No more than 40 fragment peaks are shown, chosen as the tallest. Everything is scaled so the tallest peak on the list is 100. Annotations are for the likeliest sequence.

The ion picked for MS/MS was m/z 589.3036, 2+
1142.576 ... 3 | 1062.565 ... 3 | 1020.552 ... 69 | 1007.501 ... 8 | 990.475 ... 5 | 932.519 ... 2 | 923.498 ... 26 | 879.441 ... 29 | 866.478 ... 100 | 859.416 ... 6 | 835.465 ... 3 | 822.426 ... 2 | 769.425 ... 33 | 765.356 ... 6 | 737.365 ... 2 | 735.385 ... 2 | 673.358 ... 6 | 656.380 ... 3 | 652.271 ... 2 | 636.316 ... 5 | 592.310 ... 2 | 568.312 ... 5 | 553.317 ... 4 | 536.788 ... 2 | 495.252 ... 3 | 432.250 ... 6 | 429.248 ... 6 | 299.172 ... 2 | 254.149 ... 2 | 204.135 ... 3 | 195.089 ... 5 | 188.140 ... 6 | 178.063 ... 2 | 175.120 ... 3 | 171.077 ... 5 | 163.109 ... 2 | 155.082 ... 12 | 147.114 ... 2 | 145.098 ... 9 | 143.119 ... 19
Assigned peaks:
143.119 a1
175.120 y1
299.172 b2
495.252 y9-H2O++
636.316 y5
735.385 y6
822.426 y7
879.441 y8
990.475 y9-NH3
1007.501 y9
Hits: {"(cam)-LQGSVTVTC(cam)R": "highly likely"}
Elemental formula: C47H84N16O17S
Calculated mass: 1176.5921 Da
Error: +0.5 ppm
Bonds covered: 6 of 9
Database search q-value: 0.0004
Protein's organism: Homo sapiens
Order not fixed by the main ion series: T6-C9

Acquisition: The sample material stems from Homo sapiens. Sample conditions: material: laser-microdissected glomeruli (FFPE kidney biopsy); clinical group: dense deposit disease. Digestion was done with trypsin.